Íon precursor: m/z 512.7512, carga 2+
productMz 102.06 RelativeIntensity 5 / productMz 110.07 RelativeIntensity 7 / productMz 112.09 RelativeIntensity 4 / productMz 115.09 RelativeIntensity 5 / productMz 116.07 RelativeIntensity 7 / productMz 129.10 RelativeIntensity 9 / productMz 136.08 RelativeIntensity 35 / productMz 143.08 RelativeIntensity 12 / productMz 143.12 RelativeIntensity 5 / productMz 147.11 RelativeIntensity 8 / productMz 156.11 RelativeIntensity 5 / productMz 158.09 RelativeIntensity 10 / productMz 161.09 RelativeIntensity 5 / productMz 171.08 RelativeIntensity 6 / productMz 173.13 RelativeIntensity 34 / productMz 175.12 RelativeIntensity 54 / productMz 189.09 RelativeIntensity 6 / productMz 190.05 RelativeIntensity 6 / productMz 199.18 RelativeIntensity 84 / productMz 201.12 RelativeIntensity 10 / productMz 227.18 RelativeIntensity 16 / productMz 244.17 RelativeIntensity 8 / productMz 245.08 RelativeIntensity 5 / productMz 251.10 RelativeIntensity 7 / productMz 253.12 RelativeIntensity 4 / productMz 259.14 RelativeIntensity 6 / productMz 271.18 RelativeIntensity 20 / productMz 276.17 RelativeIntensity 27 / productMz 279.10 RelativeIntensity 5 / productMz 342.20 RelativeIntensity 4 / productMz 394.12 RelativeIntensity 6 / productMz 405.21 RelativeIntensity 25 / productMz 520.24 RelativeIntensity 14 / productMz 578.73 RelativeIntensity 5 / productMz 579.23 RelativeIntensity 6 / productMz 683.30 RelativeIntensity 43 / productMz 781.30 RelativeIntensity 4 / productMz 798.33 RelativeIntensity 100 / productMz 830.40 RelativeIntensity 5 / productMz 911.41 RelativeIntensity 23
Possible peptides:
- LLDYDETR (confidence 0.99)
PTMs: none
Theoretical neutral mass: 1023.4873 Da
Mass error: +0.5 ppm
Matched intensity: 74%
Cleavages seen: 7 of 7
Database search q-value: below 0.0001
Order not shown by the fragments: none
Fragment ions: 102.06 [immonium E], 112.09 [immonium R-17], 136.08 [immonium Y], 158.09 [y(1)-17], 175.12 [y(1)], 199.18 [a(2)], 227.18 [b(2)], 245.08 [int DE], 251.10 [int DY-28], 259.14 [y(2)-17], 276.17 [y(2)], 279.10 [int DY], 342.20 [b(3)], 394.12 [int DYD], 405.21 [y(3)], 520.24 [y(4)], 683.30 [y(5)], 781.30 [y(6)-17], 798.33 [y(6)], 911.41 [y(7)]

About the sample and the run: In terms of species, the sample is from Drosophila melanogaster. The proteins were cleaved with trypsin. Acquired on Q Exactive with HCD.